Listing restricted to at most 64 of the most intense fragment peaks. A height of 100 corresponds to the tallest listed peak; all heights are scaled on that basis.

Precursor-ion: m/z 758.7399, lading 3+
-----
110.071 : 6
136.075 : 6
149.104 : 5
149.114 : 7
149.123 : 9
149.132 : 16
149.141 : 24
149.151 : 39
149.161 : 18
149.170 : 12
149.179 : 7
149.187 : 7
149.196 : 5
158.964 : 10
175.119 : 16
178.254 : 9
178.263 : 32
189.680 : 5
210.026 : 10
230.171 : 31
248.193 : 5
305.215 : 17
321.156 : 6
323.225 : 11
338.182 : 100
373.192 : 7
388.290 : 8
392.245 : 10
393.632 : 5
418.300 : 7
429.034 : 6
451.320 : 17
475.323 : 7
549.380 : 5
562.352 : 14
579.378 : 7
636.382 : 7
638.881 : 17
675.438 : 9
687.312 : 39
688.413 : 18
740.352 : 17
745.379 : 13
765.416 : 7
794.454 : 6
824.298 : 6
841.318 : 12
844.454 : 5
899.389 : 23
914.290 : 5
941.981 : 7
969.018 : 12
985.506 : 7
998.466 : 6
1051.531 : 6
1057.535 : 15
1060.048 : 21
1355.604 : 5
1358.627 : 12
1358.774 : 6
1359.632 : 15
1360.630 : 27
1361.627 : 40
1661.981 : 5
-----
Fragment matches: y1 +R (175.12) | y2 +Y (338.18) | y5 +FSD (687.31) | y7 +PD (899.39) | y8 +V (998.47) | y10(2+) +VK[TMTpro] (765.42) | y13(2+) +HTD (941.98) | b1 +[TMTpro]-S (392.25) | b4 +HTD (745.38) | b4(2+) (373.19) | b5 +V (844.45) | b6(2+) +K[TMTpro] (638.88) | b7(2+) +V (688.41) | b9(2+) +PD (794.45) | b12(2+) +FSD (969.02) | y2-NH3 (321.16) | b7-NH3 (1358.77) | imm. H (110.07) | imm. Y (136.08) | whole tag (305.22)
What it could be:
- [TMTpro]-SHTDVK[TMTpro]VPDFSDYR (firm, 99%)
Mods: a TMTpro tag on the N-terminus and a TMTpro tag on K6
Elemental formula: C89[13C]14H158N22[15N]4O31
Mass error: +1.8 ppm
Matched intensity: 37%
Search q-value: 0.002
Organism: Mus musculus
Observed mass: 2273.198 Da
Stretches of unproven order: H2-D4, P8-D9, F10-D12

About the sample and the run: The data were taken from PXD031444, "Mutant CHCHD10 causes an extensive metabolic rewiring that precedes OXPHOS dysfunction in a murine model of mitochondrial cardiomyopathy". The sample comes from Mus musculus. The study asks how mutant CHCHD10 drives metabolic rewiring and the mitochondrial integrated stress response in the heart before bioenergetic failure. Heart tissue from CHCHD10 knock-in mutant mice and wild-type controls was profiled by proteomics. Experimental condition: material: heart. Digested with trypsin. The instrument in this experiment was Orbitrap Fusion Lumos; ions were fragmented by HCD.